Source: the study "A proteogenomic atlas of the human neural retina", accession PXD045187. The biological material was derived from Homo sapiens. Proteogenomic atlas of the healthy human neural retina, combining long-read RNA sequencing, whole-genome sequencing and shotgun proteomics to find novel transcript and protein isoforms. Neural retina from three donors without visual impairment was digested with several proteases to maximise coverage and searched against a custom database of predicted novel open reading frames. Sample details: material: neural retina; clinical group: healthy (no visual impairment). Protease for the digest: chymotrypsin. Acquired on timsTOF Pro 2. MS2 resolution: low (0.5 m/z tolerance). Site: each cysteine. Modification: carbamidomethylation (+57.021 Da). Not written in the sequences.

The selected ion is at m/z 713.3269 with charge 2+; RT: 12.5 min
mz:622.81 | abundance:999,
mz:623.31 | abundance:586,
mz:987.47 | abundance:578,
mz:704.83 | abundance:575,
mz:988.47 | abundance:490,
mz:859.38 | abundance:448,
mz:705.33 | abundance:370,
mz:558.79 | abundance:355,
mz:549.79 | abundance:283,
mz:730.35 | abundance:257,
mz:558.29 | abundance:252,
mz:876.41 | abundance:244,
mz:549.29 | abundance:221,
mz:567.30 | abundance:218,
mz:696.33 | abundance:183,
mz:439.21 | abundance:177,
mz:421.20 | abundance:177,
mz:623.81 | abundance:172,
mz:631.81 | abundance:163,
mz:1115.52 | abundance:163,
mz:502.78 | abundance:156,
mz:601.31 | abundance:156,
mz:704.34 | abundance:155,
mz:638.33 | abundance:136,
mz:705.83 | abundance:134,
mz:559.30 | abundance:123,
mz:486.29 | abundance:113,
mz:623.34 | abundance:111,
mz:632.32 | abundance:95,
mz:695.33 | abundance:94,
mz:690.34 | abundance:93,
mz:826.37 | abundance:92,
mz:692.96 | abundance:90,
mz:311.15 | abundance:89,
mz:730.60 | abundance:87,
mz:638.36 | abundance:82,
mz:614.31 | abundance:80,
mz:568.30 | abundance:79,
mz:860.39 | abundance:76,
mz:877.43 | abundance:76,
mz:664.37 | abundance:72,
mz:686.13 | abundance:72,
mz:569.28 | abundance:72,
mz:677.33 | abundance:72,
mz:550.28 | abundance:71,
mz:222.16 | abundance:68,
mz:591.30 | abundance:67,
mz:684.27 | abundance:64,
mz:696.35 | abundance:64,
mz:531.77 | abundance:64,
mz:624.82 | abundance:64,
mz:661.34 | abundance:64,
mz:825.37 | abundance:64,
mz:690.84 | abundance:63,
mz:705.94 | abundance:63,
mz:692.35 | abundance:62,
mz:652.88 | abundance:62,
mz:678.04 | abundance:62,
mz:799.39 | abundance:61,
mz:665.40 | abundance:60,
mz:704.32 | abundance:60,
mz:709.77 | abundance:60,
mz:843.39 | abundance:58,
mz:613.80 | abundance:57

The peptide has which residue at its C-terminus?
Tyrosine, i.e. Y.

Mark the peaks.
| m/z | ion |
|---|---|
| 311.15 | y2 +EY |
| 439.21 | y3 +Q |
| 567.30 | y4 +K |
| 696.33 | y5 +E |
| 825.37 | y6 +E |
| 486.29 | b4 |
| 601.31 | b5 +D |
| 730.35 | b6 +E |
| 859.38 | b7 +E |
| 987.47 | b8 +K |
| 1115.52 | b9 +Q |
| 558.29 | b9++ |
| 622.81 | b10++ +E |
| 421.20 | y3-H2O |
| 549.29 | y4-H2O |
| 704.34 | precursor-H2O++ |
| 568.30 | y4 iso1 |
| 860.39 | b7 iso1 |

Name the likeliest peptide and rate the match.
RDLTDEEKQEY (99%)

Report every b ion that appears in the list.
b4, b5, b6, b7, b8, b9 and b10.

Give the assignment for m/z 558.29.
m/z: 558.29 | Ion: b9++ | Description: the first 9 residues (RDLTDEEKQ), charge 2+

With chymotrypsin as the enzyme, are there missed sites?
1 in total, after L3.

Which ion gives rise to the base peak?
The peak at m/z 622.81 is b10++: the first 10 residues (RDLTDEEKQE), charge 2+.